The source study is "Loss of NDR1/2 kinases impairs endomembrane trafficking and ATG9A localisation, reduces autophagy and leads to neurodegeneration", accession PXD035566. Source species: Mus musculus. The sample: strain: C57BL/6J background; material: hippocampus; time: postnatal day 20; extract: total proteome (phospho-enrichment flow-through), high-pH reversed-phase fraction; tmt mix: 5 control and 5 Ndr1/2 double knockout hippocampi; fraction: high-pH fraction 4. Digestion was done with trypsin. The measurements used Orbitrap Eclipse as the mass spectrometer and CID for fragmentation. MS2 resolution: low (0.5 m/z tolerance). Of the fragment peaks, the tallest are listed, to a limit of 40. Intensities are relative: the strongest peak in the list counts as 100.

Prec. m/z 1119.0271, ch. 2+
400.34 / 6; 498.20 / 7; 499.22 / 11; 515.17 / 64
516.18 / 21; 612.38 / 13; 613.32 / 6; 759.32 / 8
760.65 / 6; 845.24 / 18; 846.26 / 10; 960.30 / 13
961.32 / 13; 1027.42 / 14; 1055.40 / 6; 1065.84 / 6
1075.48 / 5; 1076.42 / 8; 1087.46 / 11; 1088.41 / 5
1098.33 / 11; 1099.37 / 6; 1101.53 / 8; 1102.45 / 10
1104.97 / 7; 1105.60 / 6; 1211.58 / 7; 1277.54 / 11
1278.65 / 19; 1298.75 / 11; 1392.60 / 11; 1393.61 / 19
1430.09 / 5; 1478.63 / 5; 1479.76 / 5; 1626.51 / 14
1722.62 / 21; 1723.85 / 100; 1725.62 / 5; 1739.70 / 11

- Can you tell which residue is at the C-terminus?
  Arginine [R].

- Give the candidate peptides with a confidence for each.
  [TMT6plex]-GLVIFC[Carbamidomethyl]WGDDTNDPENR
Confidence: 0.99

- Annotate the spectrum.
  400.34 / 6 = b2; 498.20 / 7 = y4-NH3; 499.22 / 11 = b3; 515.17 / 64 = y4
516.18 / 21 = y4 isotope; 612.38 / 13 = b4; 613.32 / 6 = b4 isotope; 759.32 / 8 = b5
760.65 / 6 = unknown; 845.24 / 18 = y7; 846.26 / 10 = y7 isotope; 960.30 / 13 = y8
961.32 / 13 = unknown; 1027.42 / 14 = unknown; 1055.40 / 6 = unknown; 1065.84 / 6 = unknown
1075.48 / 5 = y9; 1076.42 / 8 = unknown; 1087.46 / 11 = b7-H2O; 1088.41 / 5 = b7-H2O isotope
1098.33 / 11 = unknown; 1099.37 / 6 = unknown; 1101.53 / 8 = unknown; 1102.45 / 10 = unknown
1104.97 / 7 = unknown; 1105.60 / 6 = b7; 1211.58 / 7 = unknown; 1277.54 / 11 = b9
1278.65 / 19 = unknown; 1298.75 / 11 = unknown; 1392.60 / 11 = b10; 1393.61 / 19 = unknown
1430.09 / 5 = unknown; 1478.63 / 5 = y12; 1479.76 / 5 = y12 isotope; 1626.51 / 14 = unknown
1722.62 / 21 = b13; 1723.85 / 100 = unknown; 1725.62 / 5 = unknown; 1739.70 / 11 = unknown

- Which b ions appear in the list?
  b2, b3, b4, b5, b7, b9, b10 and b13.

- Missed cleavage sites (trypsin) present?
  No.

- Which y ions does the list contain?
  y4, y7, y8, y9 and y12.

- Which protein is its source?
  Glycerophosphocholine phosphodiesterase GPCPD1 (Gpcpd1, Q8C0L9), residues 582 to 598.